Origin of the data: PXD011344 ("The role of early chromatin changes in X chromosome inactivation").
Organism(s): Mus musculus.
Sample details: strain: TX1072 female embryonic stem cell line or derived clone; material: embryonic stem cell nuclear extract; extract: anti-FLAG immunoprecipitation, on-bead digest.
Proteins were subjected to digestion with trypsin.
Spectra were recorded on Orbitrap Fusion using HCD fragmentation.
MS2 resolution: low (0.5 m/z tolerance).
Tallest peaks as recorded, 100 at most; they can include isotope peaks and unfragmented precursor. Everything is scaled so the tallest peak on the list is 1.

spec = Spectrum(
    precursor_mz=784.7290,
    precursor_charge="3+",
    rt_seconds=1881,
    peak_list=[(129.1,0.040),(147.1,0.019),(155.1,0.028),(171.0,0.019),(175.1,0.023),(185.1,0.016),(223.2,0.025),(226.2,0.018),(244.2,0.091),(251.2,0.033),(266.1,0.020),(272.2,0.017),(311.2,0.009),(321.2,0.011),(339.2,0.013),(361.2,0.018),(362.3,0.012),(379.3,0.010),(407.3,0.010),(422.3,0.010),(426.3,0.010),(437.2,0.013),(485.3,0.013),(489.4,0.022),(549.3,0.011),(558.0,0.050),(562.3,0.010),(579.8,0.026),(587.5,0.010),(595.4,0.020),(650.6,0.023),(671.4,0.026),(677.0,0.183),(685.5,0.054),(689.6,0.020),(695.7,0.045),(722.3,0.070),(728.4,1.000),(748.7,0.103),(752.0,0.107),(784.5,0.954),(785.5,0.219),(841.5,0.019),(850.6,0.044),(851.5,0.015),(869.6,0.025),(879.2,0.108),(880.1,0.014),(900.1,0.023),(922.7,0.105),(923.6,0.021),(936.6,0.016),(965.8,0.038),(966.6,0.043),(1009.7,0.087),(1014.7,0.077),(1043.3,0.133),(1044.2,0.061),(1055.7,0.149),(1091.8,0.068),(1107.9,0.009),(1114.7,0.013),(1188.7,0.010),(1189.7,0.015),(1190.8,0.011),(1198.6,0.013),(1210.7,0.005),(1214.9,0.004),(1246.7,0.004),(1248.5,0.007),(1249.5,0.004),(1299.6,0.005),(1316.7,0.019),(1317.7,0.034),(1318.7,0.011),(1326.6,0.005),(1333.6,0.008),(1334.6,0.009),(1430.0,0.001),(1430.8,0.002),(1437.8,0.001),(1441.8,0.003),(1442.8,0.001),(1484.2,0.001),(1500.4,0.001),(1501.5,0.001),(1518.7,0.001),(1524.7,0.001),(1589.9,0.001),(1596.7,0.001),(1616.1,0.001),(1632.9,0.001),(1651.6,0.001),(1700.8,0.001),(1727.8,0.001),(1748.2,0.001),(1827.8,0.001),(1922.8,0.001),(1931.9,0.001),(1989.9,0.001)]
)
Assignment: VAPGPSSGCTPGQVPGSSALSSPRR (confidence 99%)
Mods: none
Formula: C97H162N32O34S
Calculated monoisotopic mass: 2351.1652 Da
Mass error: -0.0 ppm
Backbone bonds with an ion: 12 of 24
Source protein: Neuron navigator 1 (Nav1, Q8CH77)
Residues: 1359-1383
Organism: Mus musculus
Residues whose order the peaks leave open: C9-T10, P11-G12, Q13-V14, P15-R24
Matched peaks:
175.1	y1
251.2	b3-17
558.0	y11^2
671.4	y13^2
677.0	y21^3
695.7	y22^3
728.4	y23^3
748.7	y15^2
752.0	y24^3
850.6	y17^2
879.2	y18^2
922.7	y19^2
965.8	y20^2
1014.7	y21^2
1043.3	y22^2
1091.8	y23^2
1317.7	b15-18
1318.7	b15-18 iso1